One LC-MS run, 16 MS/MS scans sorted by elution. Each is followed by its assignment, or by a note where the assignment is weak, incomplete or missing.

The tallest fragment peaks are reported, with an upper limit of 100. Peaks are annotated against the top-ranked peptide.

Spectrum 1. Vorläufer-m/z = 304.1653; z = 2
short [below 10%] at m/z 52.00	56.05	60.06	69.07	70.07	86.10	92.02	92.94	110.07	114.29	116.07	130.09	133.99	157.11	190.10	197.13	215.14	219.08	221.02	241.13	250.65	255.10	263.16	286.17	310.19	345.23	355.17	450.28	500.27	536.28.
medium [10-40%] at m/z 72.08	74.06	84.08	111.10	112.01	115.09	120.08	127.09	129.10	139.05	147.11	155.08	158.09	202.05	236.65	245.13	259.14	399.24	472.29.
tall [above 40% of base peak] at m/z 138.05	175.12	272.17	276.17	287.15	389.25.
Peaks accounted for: no ion series assigned
Likeliest peptide: not identified

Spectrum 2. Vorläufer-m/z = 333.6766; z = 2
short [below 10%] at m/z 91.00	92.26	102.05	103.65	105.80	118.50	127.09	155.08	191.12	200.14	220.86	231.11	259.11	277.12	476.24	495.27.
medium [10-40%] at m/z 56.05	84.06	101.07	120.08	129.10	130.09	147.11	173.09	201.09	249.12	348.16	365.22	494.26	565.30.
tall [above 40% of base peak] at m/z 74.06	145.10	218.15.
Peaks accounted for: no ion series assigned
Likeliest peptide: none found

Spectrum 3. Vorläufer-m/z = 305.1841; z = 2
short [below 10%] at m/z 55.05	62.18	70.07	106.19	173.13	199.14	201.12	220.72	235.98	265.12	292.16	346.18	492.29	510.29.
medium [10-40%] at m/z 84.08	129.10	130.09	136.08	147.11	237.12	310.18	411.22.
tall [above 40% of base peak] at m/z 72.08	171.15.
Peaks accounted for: no ion series assigned
Likeliest peptide: unidentified

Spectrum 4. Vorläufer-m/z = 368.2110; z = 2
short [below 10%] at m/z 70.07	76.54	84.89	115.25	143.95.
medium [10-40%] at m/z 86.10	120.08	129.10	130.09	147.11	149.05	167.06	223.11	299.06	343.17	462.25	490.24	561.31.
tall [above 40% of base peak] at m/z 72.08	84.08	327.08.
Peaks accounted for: no ion series assigned
Likeliest peptide: unassigned

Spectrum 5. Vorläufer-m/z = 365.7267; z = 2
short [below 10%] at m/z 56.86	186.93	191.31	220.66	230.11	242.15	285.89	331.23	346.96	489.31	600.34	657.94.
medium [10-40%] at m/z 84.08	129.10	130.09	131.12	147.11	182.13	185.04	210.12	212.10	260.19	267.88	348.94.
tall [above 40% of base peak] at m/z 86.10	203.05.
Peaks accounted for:
- 147.11: y1 +K
- 260.19: y2 +L
- 331.23: y3 +A
- 489.31: y5 +AS
- 242.15: b2 +LQ
- 129.10: y1-H2O
- 130.09: y1-NH3
- 600.34: y6-NH3
- 230.11: int. ASA
- 84.08: K-NH3 immonium
- 86.10: L/I immonium
Likeliest peptide: LQASALK
Estimated confidence: 50%
Next best: something else, 50%

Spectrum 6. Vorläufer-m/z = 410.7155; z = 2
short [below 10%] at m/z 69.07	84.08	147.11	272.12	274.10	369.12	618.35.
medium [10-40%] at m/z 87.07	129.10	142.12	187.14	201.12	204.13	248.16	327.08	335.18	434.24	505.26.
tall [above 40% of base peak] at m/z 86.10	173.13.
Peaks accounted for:
- 147.11: y1 +K
- 204.13: y2 +G
- 335.18: y3 +M
- 434.24: y4 +V
- 129.10: y1-H2O
- 187.14: a2
- 274.10: int. TGD
- 84.08: K-NH3 immonium
- 86.10: L/I immonium
Likeliest peptide: ITGDVMGK
Estimated confidence: 85%
Next best: something else, 15%

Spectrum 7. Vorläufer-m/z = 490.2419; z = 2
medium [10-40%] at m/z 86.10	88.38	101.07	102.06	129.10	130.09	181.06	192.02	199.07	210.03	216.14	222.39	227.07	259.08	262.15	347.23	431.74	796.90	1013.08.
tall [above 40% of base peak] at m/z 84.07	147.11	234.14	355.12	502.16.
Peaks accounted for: no ion series assigned
Likeliest peptide: none found

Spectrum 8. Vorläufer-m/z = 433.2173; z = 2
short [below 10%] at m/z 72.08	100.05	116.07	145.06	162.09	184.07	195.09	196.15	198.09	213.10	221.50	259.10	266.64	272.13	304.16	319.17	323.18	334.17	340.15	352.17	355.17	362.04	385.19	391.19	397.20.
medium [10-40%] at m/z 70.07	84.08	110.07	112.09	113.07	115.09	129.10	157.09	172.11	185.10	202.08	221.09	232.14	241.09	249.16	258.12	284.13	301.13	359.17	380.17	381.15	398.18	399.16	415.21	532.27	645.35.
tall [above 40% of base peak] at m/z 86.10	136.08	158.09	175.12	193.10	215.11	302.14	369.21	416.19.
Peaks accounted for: no ion series assigned
Likeliest peptide: not identified

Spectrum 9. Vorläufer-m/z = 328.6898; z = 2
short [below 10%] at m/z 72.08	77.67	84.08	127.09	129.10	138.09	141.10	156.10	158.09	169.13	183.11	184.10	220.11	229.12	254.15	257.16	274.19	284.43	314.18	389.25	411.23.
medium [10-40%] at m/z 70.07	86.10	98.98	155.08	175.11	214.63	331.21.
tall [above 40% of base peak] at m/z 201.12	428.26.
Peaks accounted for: no ion series assigned
Likeliest peptide: no reliable match

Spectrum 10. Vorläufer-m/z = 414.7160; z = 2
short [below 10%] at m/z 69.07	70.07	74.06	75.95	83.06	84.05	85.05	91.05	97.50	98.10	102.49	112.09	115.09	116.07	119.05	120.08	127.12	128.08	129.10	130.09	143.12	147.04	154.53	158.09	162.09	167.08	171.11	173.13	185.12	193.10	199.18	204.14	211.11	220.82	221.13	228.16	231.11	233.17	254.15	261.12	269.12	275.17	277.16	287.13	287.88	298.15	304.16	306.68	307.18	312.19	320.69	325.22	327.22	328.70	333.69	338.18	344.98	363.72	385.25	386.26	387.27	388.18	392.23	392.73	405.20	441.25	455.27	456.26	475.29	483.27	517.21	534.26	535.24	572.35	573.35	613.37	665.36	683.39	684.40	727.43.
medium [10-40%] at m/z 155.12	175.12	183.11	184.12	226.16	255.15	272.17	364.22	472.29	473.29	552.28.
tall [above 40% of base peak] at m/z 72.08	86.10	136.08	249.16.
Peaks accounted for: no ion series assigned
Likeliest peptide: unidentified

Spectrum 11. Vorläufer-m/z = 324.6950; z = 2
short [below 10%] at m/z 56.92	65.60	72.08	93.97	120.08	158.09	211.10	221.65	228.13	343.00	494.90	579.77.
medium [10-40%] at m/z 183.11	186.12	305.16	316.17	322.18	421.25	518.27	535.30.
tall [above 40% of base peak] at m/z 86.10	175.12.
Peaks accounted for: no ion series assigned
Likeliest peptide: unidentified

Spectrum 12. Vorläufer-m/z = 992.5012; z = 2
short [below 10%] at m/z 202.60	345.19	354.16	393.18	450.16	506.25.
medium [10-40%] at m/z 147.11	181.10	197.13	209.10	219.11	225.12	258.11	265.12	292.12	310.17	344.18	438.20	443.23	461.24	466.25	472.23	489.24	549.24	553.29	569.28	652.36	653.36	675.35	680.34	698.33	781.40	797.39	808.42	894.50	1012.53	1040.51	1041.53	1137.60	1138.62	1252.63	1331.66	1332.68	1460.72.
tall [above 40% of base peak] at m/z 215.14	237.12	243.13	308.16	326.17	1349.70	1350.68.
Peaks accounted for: no ion series assigned
Likeliest peptide: not identified

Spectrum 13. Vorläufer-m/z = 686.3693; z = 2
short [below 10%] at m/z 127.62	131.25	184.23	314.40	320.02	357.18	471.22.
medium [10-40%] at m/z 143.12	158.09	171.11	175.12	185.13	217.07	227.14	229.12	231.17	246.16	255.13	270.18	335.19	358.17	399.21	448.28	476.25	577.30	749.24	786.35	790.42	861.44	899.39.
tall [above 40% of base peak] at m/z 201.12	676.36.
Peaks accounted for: no ion series assigned
Likeliest peptide: no confident match

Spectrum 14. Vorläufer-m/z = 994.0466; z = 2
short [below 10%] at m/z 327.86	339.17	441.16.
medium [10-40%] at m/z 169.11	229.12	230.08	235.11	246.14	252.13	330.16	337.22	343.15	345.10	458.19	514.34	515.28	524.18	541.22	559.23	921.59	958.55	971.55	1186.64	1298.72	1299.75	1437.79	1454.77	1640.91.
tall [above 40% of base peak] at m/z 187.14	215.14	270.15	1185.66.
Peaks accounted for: no ion series assigned
Likeliest peptide: no reliable match

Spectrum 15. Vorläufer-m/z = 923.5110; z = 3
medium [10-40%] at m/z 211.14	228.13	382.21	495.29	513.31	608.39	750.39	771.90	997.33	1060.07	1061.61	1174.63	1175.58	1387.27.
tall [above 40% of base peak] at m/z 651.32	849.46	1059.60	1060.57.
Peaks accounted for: no ion series assigned
Likeliest peptide: unidentified
Several fragments fit a peptide of similar m/z: GAVATLLVQQGTLNVQDPIVVGNTFGR, 3+, precursor 923.18. Ions: b3 228.13, y6 651.32, y7 750.39, y8 849.46, y10 1059.60, y11 1174.63

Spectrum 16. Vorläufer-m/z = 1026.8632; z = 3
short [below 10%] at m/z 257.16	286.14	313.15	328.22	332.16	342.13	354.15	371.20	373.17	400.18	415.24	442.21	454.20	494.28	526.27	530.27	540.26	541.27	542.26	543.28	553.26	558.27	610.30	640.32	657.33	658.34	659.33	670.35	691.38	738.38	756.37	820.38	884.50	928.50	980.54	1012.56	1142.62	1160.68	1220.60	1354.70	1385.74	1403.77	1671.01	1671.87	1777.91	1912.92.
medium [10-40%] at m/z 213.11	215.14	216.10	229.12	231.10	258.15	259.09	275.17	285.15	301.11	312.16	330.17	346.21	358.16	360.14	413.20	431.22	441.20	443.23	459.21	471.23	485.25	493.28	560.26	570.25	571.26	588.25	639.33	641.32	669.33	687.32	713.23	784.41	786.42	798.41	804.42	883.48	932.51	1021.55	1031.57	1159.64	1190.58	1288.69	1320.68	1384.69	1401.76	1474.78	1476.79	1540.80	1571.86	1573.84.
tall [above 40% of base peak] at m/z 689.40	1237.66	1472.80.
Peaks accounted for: no ion series assigned
Likeliest peptide: none found

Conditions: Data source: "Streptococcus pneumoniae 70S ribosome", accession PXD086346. The biological source of the sample is Streptococcus pneumoniae TIGR4. Sample conditions: strain: TIGR4; material: purified 70S ribosome; extract: in-gel trypsin digest, three gel slices. Protease used: trypsin. The spectra were recorded on Q Exactive HF.